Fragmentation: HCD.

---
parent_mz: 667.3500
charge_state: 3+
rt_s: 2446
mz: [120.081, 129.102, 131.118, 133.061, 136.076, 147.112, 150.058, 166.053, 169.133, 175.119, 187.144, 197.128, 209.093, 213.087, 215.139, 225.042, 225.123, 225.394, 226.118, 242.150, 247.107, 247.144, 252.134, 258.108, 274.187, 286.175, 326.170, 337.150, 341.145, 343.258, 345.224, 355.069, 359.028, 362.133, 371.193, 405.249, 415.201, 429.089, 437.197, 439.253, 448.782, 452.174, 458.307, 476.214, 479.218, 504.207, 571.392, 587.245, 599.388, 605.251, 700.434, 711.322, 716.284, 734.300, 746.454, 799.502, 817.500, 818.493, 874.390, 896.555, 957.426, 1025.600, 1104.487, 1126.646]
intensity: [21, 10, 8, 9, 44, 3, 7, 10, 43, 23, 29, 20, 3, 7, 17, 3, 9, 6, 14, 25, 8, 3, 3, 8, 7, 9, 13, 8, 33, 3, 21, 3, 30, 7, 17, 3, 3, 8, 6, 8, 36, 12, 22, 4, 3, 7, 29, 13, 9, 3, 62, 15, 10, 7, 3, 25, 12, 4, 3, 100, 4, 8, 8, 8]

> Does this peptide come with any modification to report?
None to report.

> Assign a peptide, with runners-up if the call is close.
IQEPQDYTEPVELLAVR
Certainty: confident
Not ruled out: -

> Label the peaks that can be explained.
imm. Y 136.076, int. PV-CO 169.133, y1 175.119, int. PV 197.128, b2-NH3 225.123, int. PQ 226.118, b2 242.150, int. QE 258.108, y2 274.187, int. EPV 326.170, int. PQD 341.145, y3 345.224, b3 371.193, int. PVEL 439.253, y8++ 448.782, y4 458.307, int. PQDY 504.207, y5 571.392, y6 700.434, int. PQDYTE 734.300, y7 799.502, b7 874.390, y8 896.555, b8-H2O 957.426, y9 1025.600, b9 1104.487, y10 1126.646